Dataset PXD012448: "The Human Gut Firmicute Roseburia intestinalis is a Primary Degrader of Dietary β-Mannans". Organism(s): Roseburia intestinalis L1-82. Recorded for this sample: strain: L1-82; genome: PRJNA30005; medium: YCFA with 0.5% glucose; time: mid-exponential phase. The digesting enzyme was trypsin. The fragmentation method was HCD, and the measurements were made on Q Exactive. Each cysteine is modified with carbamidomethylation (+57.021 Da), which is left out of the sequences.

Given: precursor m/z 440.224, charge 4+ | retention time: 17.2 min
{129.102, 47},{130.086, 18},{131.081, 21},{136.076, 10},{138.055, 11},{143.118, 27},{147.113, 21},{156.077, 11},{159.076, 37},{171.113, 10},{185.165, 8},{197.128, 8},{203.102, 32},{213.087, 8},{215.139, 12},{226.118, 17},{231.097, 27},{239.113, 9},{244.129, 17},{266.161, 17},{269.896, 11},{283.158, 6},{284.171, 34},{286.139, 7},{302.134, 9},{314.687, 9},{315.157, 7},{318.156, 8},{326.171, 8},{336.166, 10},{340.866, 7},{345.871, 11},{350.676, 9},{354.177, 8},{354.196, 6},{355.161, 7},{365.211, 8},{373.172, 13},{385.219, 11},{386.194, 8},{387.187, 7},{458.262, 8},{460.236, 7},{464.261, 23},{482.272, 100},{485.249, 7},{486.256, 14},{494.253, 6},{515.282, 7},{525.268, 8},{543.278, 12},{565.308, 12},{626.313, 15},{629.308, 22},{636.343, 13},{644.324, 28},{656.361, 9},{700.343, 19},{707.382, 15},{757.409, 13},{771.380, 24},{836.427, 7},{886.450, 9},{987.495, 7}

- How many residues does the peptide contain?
  Residues: 16.

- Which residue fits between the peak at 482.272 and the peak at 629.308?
  Gap: 147.036 | Match: methionine (M) with oxidation | Residue mass: 147.035

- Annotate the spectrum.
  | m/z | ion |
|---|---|
| 482.272 | y4 |
| 129.102 | y1-H2O |
| 159.076 | b2 |
| 284.171 | y2 |
| 203.102 | int TE-CO |
| 644.324 | b6 |
| 143.118 | int GL-CO |
| 231.097 | int TE |
| 771.380 | y7 |
| 464.261 | y4-H2O |
| 629.308 | y5 |
| 147.113 | y1 |
| 131.081 | a2 |
| 700.343 | y6 |
| 130.086 | y1-NH3 |
| 244.129 | int DK |
| 266.161 | y2-H2O |
| 707.382 | y7-CH4SO |
| 626.313 | b6-H2O |
| 486.256 | int LDKE |
| 636.343 | y6-CH4SO |
| 757.409 | b7 |
| 373.172 | int DKE |
| 215.139 | int IT |
| 565.308 | y5-CH4SO |
| 385.219 | y3 |
| 336.166 | int PTH |
| 171.113 | int GL |
| 239.113 | int TH |
| 302.134 | int TEA |
| 350.676 | y6²⁺ |
| 386.194 | y7²⁺ |
| 213.087 | int TE-H2O |
| 318.156 | int PTH-H2O |
| 197.128 | int IT-H2O |
| 315.157 | y5²⁺ |
| 987.495 | b9 |
| 485.249 | b9-H2O²⁺ |
| 387.187 | b4 |
| 836.427 | y8-CH4SO |
| 355.161 | int DKE-H2O |
| 515.282 | b5 |
| 286.139 | int GLD |
| 283.158 | y5-CH4SO²⁺ |
| 354.196 | y7-CH4SO²⁺ |
| 494.253 | b9²⁺ |

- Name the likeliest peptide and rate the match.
  TGLDKEITEAAM[Oxidation]PTHK (high, 99%)

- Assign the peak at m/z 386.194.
  The peak at m/z 386.194 comes from y7²⁺, that is, the last 7 residues (AAMPTHK), charge 2+.

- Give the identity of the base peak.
  The peak at m/z 482.272 belongs to y4, i.e. the last 4 residues (PTHK), charge 1+.